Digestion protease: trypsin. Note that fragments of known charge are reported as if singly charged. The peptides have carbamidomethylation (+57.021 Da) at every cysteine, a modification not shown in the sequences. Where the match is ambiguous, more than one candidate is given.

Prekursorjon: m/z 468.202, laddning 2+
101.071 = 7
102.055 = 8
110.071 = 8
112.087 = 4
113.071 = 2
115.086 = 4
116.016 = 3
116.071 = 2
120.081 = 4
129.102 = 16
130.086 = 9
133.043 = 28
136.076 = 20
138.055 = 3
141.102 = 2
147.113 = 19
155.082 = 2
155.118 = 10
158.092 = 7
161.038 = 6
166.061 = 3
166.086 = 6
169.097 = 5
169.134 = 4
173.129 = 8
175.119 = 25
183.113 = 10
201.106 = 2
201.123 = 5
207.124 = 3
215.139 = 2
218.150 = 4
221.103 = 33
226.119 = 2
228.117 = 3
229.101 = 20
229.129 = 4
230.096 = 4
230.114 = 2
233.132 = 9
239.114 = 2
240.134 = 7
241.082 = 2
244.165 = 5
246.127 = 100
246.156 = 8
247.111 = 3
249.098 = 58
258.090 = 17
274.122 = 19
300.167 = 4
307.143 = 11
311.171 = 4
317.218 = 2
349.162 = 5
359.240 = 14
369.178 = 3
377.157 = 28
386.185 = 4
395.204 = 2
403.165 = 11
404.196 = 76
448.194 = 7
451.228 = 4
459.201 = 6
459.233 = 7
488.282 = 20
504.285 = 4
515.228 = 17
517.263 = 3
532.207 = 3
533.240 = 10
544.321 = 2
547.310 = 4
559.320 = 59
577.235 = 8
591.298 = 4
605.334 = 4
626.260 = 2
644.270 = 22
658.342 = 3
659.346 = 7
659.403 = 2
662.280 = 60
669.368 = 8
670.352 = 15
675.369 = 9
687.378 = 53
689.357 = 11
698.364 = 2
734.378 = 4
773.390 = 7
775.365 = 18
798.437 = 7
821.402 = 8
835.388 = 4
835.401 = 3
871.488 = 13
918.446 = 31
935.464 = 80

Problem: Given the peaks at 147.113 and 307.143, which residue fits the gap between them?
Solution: The interval measures 160.030 and matches cysteine (C) with carbamidomethylation, residue mass 160.031.

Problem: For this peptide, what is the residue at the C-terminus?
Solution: Lysine, written K.

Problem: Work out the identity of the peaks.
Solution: y1+ +K (147.113) | y2+ +C (307.143) | y3+ +P (404.196) | y4+ +E (533.240) | y5+ +E (662.280) | y6+ +L (775.365) | b2+ +CL (274.122) | b3+ +E (403.165) | b4+ +E (532.207) | y1-H2O+ (129.102) | y1-NH3+ (130.086) | y3-H2O+ (386.185) | y4-H2O+ (515.228) | y5-H2O+ (644.270) | a1+ (133.043) | a2+ (246.127) | prec-H2O++ (459.201) | imm. E (102.055)

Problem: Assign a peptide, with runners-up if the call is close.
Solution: CLEEPCK
Probability correct: 99%

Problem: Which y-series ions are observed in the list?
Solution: y1, y2, y3, y4, y5 and y6.

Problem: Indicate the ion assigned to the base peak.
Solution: For m/z 246.127, the assignment is a2+: the first 2 residues (CL), charge 1+, minus CO.

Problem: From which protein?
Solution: UBP1-associated protein 2A-like (LOC104242612, A0A1U7Y9S7, Nicotiana sylvestris), residues 250 to 256; number of other genes with the same peptide: 1.

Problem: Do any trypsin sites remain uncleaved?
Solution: None.